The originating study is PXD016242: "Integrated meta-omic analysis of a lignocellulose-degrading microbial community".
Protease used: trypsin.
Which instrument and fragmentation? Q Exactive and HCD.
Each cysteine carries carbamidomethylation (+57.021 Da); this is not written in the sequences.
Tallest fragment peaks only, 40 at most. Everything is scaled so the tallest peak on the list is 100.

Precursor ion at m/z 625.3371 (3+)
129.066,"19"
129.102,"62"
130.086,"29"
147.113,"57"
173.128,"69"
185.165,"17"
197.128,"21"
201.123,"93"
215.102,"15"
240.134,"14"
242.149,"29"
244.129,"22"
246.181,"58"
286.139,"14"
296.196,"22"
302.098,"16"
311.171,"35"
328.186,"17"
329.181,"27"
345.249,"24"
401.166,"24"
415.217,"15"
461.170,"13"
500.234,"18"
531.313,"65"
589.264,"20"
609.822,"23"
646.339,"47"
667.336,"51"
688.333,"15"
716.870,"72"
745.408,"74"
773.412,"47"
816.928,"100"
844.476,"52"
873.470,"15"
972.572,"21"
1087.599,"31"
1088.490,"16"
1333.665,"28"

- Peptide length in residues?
  The peptide has 18 residues.

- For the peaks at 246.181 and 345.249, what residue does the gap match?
  The distance between the peaks is 99.068, which fits the residue mass of valine (V), 99.068.

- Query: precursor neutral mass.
  Applying (m/z − 1.00728) × 3 yields 1872.989 Da.

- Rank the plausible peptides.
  {"GALSLVDMDKVVDGEVVK": "99%"}

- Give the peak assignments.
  {"129.066": "b2+", "129.102": "y1-H2O+", "130.086": "y1-NH3+", "147.113": "y1+", "173.128": "y3++", "201.123": "internal LS", "215.102": "internal VD", "242.149": "b3+", "244.129": "internal DK", "246.181": "y2+", "286.139": "internal GEV", "302.098": "internal DGE", "311.171": "b4-H2O+", "328.186": "internal LVD", "329.181": "b4+", "345.249": "y3+", "401.166": "internal VDGE", "415.217": "internal SLVD", "461.170": "internal VDMD", "531.313": "y5+", "609.822": "y11++", "646.339": "y6+", "667.336": "y12++", "716.870": "y13++", "745.408": "y7+", "773.412": "y14++", "816.928": "y15++", "844.476": "y8+", "873.470": "y16++", "972.572": "y9+", "1087.599": "y10+", "1333.665": "y12+"}

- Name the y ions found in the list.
  y1, y2, y3, y5, y6, y7, y8, y9, y10, y11, y12, y13, y14, y15 and y16.

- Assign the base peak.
  What appears at m/z 816.928 is y15++, namely the last 15 residues (SLVDMDKVVDGEVVK), charge 2+.

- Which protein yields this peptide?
  Polyferredoxin protein MvhB (mvhB, Q50784, Methanothermobacter thermautotrophicus), residues 338 to 355.

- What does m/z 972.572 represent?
  Peak m/z 972.572 -> y9+: the last 9 residues (KVVDGEVVK), charge 1+.